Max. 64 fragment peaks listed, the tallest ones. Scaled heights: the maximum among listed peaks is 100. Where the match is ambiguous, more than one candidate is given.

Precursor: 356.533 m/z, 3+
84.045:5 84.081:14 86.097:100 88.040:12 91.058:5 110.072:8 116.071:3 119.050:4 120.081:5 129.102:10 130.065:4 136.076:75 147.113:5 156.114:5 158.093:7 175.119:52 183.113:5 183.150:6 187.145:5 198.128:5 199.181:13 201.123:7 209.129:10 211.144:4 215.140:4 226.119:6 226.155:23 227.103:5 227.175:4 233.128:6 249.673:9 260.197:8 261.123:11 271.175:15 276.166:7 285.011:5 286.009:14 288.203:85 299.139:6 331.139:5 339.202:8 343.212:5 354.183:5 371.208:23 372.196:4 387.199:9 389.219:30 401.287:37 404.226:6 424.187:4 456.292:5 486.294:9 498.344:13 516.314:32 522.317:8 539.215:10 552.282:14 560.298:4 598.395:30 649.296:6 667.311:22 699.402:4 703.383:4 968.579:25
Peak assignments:
y1 175.12
y2 288.20
y3 401.29
y4 516.31
b2 226.16
b3 389.22
b4 552.28
b5 667.31
y1-NH3 158.09
y2-NH3 271.18
b2-NH3 209.13
b3-H2O 371.21
b3-NH3 372.20
b5-H2O 649.30
int. II-CO 199.18
int. II 227.18
int. PY-CO 233.13
int. PY 261.12
int. PYY 424.19
int. PYYD 539.22
imm. K-NH3 84.08
imm. L/I 86.10
imm. D 88.04
imm. Y 136.08
Proposed peptide: KPYYDIIR, 99%
Mods: none
Elemental formula: C51H78N12O13
Intensity explained: 68%
Bonds covered: 6 of 7
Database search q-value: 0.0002
From protein: Squalene synthase (SMACR_07413, A0A8S8ZKQ9)
Residues: 141-148

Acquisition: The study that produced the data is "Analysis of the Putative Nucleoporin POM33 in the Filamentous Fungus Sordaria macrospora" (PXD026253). The specimen is from Sordaria macrospora. Experimental condition: material: mycelium; medium: biomalt maize medium (BMM), liquid; time: 3 days growth; extract: anti-TagRFP-T pulldown, in-gel tryptic digest. Protease: trypsin. The spectra were recorded on Q Exactive HF. The software merged each recognised isotope cluster into one peak at charge 1.